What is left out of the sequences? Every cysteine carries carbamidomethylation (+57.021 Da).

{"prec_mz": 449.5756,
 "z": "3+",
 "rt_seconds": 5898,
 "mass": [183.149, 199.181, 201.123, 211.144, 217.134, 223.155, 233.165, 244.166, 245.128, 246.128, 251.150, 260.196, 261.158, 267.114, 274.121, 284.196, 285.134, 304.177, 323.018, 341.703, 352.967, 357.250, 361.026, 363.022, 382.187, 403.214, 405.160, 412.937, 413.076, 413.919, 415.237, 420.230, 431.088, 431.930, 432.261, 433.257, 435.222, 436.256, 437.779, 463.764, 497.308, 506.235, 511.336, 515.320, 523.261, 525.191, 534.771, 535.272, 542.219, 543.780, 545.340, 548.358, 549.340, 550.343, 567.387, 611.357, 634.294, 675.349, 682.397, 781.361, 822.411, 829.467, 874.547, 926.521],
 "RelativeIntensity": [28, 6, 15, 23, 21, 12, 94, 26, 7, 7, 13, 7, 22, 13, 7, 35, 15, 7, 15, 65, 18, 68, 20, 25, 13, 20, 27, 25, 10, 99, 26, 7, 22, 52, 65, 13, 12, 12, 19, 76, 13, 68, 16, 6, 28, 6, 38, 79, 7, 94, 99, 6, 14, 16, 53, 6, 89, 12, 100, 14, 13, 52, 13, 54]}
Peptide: FLCPFHLSVAR, probability 99%
Chemical formula: C63H95N17O14S | Precursor error: +6.3 ppm | Intensity explained: 47% | Backbone bonds with an ion: 6 of 10 | From protein: Ribosomal protein uL30-like (RPL7L1, Q6DKI1) | Position in protein: 214-224 | Organism: Homo sapiens
Interpreted peaks:
mz,ion
201.123,int. LS
217.134,int. PF-28
223.155,int. HL-28
233.165,a2
245.128,int. PF
246.128,int. LC-28
251.150,int. HL
261.158,b2
274.121,int. LC
285.134,int. FH
341.703,y6^2
382.187,int. PFH
405.160,int. CPF
415.237,y7^2
432.261,y4
463.764,y8^2
534.771,y9-18^2
542.219,int. CPFH
543.780,y9^2
545.340,y5
682.397,y6
829.467,y7
926.521,y8

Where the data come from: The sample was taken from Homo sapiens. Experimental condition: run type: fraction series; material: cell lysate tryptic digest; method: 2D SCX-RP UHPLC-MS/MS, long gradients; fraction: SCX 500 mM salt step. Precursor fragmentation: HCD.